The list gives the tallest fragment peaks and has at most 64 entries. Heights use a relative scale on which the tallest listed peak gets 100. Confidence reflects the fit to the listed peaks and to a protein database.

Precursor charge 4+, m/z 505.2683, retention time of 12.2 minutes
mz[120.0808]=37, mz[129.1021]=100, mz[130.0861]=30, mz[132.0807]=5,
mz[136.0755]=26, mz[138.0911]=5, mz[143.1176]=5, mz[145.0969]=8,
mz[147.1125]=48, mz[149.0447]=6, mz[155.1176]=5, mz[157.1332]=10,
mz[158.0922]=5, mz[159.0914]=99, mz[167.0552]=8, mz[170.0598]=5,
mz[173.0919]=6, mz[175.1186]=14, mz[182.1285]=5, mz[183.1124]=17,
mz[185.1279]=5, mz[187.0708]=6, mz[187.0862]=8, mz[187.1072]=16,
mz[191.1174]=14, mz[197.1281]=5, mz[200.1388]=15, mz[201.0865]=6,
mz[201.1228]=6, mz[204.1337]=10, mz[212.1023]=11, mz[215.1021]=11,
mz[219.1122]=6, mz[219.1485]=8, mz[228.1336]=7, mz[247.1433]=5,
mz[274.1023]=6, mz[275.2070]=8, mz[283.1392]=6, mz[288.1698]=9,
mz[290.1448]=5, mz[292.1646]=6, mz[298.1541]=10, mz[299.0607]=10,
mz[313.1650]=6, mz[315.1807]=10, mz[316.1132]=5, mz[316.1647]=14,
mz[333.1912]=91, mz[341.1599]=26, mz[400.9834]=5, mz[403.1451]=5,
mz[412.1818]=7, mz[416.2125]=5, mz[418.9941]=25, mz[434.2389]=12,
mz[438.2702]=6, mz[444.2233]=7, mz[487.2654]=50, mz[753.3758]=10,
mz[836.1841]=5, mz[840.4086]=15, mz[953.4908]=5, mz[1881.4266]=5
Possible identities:
1. QVAKPNAEVQLSGEEYKK (confidence 90%)
Theoretical neutral mass: 2017.0480 Da | Precursor mass error: -1.9 ppm | Intensity explained: 28% | Bond coverage: 7 of 17 | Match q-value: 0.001 | Protein: Strongly similar to cd1 nitrite reductase NirS (nirS, Q1Q4F5) | Position in protein: 103-120 | Protein's organism: Kuenenia stuttgartiensis | Precursor neutral mass: 2017.044 Da
Fragment assignments:
- 129.10: y_1-H2O
- 130.09: y_1-NH3
- 136.08: immonium Y
- 147.11: y_1
- 200.14: a_2
- 228.13: b_2
- 275.21: y_2
- 438.27: y_3
- 753.38: y_6
- 840.41: y_7
- 953.49: y_8

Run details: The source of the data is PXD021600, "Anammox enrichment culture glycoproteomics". Species in the dataset: Candidatus Kuenenia stuttgartensis and Candidatus Brocadia sapporoensis. Conditions of this sample: material: enrichment culture biomass. Digestion was done with trypsin. Spectra were recorded on Q Exactive using HCD fragmentation.